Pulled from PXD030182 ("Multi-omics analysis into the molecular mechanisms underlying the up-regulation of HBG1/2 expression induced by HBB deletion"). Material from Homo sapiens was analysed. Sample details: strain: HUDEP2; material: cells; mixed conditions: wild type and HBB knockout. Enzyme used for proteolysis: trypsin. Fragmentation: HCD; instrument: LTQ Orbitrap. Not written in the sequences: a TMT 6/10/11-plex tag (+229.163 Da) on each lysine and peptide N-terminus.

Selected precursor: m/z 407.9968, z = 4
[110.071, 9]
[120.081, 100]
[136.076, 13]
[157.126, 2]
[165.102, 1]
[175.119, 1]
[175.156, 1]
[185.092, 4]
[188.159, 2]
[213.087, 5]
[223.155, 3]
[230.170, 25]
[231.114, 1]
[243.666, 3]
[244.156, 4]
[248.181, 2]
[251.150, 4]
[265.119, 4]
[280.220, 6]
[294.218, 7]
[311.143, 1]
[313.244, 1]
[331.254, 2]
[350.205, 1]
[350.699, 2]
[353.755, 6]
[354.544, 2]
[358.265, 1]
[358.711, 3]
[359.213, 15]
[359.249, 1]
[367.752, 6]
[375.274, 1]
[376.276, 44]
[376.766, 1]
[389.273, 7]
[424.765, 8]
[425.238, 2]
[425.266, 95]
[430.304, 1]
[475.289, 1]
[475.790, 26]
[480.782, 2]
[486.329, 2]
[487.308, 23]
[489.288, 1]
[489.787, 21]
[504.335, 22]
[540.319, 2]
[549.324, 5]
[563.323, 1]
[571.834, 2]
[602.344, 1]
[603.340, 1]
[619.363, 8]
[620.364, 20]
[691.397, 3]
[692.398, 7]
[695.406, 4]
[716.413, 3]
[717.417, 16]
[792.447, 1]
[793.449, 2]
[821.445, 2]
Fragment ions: 120.081 (immonium F), 230.170 (tag ion), 244.156 (y2-NH3^2), 294.218 (b1^2), 358.265 (y1-H2O), 359.249 (y1-NH3), 367.752 (b2^2), 376.276 (y1), 425.266 (b3^2), 480.782 (b4-H2O^2), 487.308 (y2-NH3), 489.787 (b4^2), 504.335 (y2), 563.323 (b5^2)
Suggested sequence: KFDEFQK
ID confidence: very high
Mods: only the fixed ones
Monoisotopic mass: 1627.9542 Da
Precursor mass error: +2.4 ppm
Explained intensity: 61%
Precursor neutral mass: 1627.958 Da